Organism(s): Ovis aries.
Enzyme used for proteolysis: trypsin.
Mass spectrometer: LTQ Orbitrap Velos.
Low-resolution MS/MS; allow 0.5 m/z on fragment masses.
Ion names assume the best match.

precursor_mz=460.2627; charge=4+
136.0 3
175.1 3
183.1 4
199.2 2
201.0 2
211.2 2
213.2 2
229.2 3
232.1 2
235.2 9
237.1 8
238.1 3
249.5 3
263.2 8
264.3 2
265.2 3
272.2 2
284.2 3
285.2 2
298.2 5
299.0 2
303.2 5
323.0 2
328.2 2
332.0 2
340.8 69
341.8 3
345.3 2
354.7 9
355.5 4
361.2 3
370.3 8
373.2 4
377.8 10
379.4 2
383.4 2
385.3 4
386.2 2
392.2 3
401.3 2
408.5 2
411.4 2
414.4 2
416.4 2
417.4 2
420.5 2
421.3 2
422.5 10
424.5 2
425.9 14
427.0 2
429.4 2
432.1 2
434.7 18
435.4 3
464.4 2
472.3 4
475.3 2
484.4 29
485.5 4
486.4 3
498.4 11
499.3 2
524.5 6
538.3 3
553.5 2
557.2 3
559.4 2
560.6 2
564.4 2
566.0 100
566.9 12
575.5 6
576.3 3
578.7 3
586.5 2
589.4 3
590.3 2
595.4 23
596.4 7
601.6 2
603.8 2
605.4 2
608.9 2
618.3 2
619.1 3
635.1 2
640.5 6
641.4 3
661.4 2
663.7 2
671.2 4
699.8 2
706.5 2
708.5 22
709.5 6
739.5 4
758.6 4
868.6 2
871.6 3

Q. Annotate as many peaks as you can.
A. a2 199.2; y2 303.2; b6++ 354.7; y9+++ 377.8; y7-H2O++ 425.9; y7++ 434.7; y8++ 484.4; b4 498.4; b4 isotope 499.3; y4 553.5; y9++ 566.0; b5 595.4; b5 isotope 596.4; y5 640.5; b6 708.5; b6 isotope 709.5; y6 739.5; y7 868.6; b7 871.6

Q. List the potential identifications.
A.
1. LLRDPIYVEVSIHQR	0.99

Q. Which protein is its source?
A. Zona pellucida sperm-binding protein 4 (JEQ12_012873, A0A835ZHE1), residues 348 to 362; it is shared, with other genes numbering 1.

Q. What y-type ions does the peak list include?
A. y2, y4, y5, y6, y7, y8 and y9.